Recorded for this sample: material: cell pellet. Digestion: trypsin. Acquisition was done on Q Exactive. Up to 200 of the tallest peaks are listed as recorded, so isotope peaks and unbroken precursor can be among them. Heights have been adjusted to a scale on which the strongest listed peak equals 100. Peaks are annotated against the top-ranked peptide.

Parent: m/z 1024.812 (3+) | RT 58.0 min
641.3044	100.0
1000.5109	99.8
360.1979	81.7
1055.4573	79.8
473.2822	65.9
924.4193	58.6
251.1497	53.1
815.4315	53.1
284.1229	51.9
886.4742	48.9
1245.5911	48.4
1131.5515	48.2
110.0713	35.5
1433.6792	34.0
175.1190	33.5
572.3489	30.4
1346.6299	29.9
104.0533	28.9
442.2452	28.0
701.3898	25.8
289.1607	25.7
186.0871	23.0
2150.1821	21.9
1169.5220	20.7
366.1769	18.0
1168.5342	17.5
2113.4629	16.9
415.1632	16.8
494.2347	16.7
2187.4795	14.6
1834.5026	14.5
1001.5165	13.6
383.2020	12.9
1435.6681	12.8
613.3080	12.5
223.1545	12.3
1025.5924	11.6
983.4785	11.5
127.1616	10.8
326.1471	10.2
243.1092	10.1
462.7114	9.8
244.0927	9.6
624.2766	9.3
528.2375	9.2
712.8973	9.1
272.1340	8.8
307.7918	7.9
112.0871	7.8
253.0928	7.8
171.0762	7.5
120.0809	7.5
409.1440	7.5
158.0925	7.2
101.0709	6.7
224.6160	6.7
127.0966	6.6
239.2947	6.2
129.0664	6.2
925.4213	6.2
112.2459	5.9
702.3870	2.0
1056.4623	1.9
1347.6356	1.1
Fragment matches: y1 +R (175.1190), y2 +N (289.1607), y3 +A (360.1979), y4 +I (473.2822), y5 +V (572.3489), y6 +E (701.3898), y7 +N (815.4315), y8 +A (886.4742), y9 +N (1000.5109), y10 +M (1131.5515), y11 +N (1245.5911), y12 +T (1346.6299), y13 +S (1433.6792), b2 +LH (251.1497), b3 +D (366.1769), b4 +Q (494.2347), b5 +F (641.3044), b8 +PAD (924.4193), b8^2 (462.7114), b9 +M (1055.4573), b9^2 (528.2375), b10 +I (1168.5342), y1-17 (158.0925), y2-17 (272.1340), y9-17 (983.4785), b5-17 (624.2766), a2 (223.1545), a5 (613.3080), int(GA) (129.0664), int(QG) (186.0871), int(QGG) (243.1092), int(DQ) (244.0927), int(HD) (253.0928), int(PAD) (284.1229), int(PADM) (415.1632), Imm-Q (101.0709), Imm-M (104.0533), Imm-H (110.0713), Imm-R-17 (112.0871), Imm-F (120.0809), y6 13C (702.3870), b8 13C (925.4213), y9 13C (1001.5165), b9 13C (1056.4623), y12 13C (1347.6356)
What it could be: {"LHDQFPADMIQGGAGTSTNMNANEVIANR": "99%"}
Modified residues: none
Formula: C127H202N40O45S2
Matched intensity: 85%
Cleavages seen: 20 of 28
Source protein: Aspartate ammonia-lyase (HMPREF9195_00168, A0AA87NP35)
Position in protein: 84-112
Precursor neutral mass: 3071.414 Da